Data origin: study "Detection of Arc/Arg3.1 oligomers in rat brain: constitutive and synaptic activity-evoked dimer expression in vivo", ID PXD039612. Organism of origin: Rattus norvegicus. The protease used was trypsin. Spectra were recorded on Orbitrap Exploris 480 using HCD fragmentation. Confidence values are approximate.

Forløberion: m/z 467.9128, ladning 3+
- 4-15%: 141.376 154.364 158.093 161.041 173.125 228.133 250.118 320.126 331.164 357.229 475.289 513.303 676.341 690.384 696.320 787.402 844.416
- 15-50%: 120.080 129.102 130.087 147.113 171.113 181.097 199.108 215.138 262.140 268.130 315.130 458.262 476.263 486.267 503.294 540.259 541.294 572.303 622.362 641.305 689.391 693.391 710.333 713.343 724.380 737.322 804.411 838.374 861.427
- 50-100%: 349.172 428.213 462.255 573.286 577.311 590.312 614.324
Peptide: IAENLGDVQISDK [very high, 99%]
Modified residues: none
Mass error: +1.3 ppm
Order taken from the database: I1-N4
Assigned peaks:
349.17,y3
462.26,y4
573.29,y5-NH3
590.31,y5
428.21,b4
713.34,b7
861.43,y8
315.13,internal AEN
804.41,y7
572.30,y5-H2O
147.11,y1
171.11,internal LG
689.39,y6
262.14,y2
541.29,b5
129.10,y1-H2O
130.09,y1-NH3
228.13,internal NL
331.16,y3-H2O
844.42,y8-NH3
696.32,b7-NH3
513.30,a5